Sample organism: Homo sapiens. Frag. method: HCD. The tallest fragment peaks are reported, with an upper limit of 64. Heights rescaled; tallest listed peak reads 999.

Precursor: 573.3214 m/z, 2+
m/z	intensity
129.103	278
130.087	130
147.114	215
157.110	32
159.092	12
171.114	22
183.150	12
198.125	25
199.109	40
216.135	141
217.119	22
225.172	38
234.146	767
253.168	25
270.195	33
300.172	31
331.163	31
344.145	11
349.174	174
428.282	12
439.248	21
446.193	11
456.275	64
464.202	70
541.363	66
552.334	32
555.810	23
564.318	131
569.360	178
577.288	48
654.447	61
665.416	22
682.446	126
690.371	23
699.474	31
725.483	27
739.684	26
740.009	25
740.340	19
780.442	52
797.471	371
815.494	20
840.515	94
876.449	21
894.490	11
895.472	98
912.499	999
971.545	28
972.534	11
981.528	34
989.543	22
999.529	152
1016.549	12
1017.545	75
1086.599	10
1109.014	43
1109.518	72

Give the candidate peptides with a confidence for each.
RLWLLDDSK
Confidence: 0.99

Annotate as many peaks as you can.
m/z 147.114: y1
m/z 234.146: y2
m/z 349.174: y3
m/z 464.202: y4
m/z 577.288: y5
m/z 690.371: y6
m/z 876.449: y7
m/z 989.543: y8
m/z 270.195: b2
m/z 456.275: b3
m/z 569.360: b4
m/z 682.446: b5
m/z 797.471: b6
m/z 912.499: b7
m/z 999.529: b8
m/z 129.103: y1-H2O
m/z 130.087: y1-NH3
m/z 216.135: y2-H2O
m/z 217.119: y2-NH3
m/z 331.163: y3-H2O
m/z 446.193: y4-H2O
m/z 253.168: b2-NH3
m/z 439.248: b3-NH3
m/z 552.334: b4-NH3
m/z 665.416: b5-NH3
m/z 780.442: b6-NH3
m/z 894.490: b7-H2O
m/z 895.472: b7-NH3
m/z 981.528: b8-H2O
m/z 428.282: a3
m/z 541.363: a4
m/z 654.447: a5
m/z 564.318: precursor-H2O^2
m/z 300.172: int LW
m/z 344.145: int LDD
m/z 159.092: imm(W)

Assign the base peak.
What appears at m/z 912.499 is b7, namely the first 7 residues (RLWLLDD), charge 1+.

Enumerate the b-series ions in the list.
b2, b3, b4, b5, b6, b7 and b8.

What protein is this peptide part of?
SH2/SH3 adapter protein NCK1 (NCK1, P16333), residues 28 to 36; it is shared, with other genes numbering 1.